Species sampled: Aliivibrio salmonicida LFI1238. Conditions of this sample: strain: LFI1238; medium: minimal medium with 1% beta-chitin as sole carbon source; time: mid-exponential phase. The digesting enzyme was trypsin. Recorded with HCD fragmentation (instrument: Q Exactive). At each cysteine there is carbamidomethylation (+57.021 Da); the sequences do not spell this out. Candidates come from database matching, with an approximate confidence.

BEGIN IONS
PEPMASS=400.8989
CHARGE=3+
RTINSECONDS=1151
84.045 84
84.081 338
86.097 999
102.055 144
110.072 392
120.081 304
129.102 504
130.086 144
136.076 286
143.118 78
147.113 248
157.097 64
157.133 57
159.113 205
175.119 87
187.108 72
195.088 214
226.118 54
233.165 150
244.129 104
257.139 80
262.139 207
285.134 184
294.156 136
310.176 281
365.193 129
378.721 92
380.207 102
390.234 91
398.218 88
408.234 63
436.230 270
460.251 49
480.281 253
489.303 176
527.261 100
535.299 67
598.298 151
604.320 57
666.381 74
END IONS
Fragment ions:
mz,ion
147.113,y1
310.176,y2
480.281,y4
666.381,y6
195.088,b2
294.156,b3
365.193,b4
436.230,b5
535.299,b6
129.102,y1-18
130.086,y1-17
604.320,b7-18
408.234,a5
157.097,VG internal
159.113,VS-28 internal
187.108,VS internal
226.118,SVG-18 internal
244.129,SVG internal
84.081,K-17 immonium
86.097,L/I immonium
110.072,H immonium
136.076,Y immonium
Peptide call: GHVAAVSVGIYK
Est. probability: 0.90
Other contenders: -
Modifications: none
Formula: C55H89N15O15
Calculated mass: 1199.6663 Da
Mass error: +7.2 ppm
Explained intensity: 69%
Bond coverage: 8 of 11
Protein: Ribonuclease PH (rph, B6EPI9)
Residues: 157-168
Precursor neutral mass: 1199.675 Da
Probably co-isolated: HFIEAIVKDK (3+, m/z 400.56): y2 262.139, b2 285.134, y3 390.234, b3 398.218, y4 489.303, b4 527.261, b5 598.298